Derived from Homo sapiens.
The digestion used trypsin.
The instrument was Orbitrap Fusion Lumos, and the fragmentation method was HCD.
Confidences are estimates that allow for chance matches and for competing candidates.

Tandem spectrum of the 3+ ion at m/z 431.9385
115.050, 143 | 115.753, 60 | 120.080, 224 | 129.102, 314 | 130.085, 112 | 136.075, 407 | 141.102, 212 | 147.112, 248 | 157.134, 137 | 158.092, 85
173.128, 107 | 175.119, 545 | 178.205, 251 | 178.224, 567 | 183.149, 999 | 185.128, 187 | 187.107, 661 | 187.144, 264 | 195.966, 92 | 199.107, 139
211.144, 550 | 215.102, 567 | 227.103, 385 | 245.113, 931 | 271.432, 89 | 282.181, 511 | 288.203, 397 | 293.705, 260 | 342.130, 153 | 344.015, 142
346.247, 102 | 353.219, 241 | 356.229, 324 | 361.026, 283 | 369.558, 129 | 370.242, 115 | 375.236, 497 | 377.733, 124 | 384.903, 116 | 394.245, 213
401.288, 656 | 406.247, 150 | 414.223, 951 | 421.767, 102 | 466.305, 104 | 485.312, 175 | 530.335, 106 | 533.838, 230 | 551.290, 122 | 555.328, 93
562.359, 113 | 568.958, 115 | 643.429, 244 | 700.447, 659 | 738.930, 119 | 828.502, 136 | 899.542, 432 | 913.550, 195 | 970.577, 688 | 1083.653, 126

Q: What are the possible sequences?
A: LPLAAQGK[+114.0429]LIR
Probability: 0.99
Close rivals: none found

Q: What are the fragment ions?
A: 158.092 [y1-17]; 175.119 [y1]; 183.149 [a2]; 211.144 [b2]; 282.181 [internal-PLA]; 288.203 [y2]; 353.219 [internal-PLAA]; 394.245 [y10^3]; 401.288 [y3]; 406.247 [y6-17^2]; 466.305 [b5]; 643.429 [y4]; 700.447 [y5]; 828.502 [y6]; 899.542 [y7]; 970.577 [y8]; 1083.653 [y9]